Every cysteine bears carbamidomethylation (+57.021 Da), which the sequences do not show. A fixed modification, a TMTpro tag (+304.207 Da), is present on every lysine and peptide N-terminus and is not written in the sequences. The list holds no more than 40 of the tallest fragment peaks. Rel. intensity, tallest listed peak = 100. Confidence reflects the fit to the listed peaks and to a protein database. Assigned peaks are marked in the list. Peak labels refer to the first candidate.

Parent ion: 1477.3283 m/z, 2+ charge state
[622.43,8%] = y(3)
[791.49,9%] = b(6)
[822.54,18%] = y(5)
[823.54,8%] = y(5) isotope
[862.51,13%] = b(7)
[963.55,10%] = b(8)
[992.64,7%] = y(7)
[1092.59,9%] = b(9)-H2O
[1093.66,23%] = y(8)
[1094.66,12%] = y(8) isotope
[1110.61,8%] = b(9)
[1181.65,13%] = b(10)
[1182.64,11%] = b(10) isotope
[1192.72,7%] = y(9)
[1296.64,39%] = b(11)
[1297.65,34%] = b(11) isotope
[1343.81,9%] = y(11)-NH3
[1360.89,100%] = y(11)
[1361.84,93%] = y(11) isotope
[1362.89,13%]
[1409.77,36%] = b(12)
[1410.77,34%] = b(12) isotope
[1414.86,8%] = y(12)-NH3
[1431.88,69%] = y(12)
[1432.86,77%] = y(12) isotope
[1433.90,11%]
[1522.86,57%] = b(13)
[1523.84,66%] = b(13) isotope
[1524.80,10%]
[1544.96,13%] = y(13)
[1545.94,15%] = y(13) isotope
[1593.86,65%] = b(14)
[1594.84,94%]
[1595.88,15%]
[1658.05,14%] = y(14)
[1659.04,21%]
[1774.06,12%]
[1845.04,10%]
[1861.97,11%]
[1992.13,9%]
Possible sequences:
1. SAEAGAATFADLIAPAVTAVSLNGK, 0.99
Mods: only the fixed ones
Elemental formula: C119[13C]14H219N29[15N]4O41
Calculated mass: 2952.6417 Da
Precursor error: +0.1 ppm
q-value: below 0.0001
Protein match: Aminopeptidase N (KY5_2765, A0A291Q8I6)
Position in protein: 53-77
Order not fixed by the main ion series: S1-A6, P15-A16, A19-V20, S21-L22, N23-K25

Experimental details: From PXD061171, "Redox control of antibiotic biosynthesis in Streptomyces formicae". The biological material was derived from Streptomyces formicae. The sample: material: whole-cell biomass; medium: SFM agar; time: 5 days growth. The protease used was trypsin. Fragment spectra were generated by CID and measured on Orbitrap Eclipse. The fragment scans are low resolution (about ±0.5 m/z).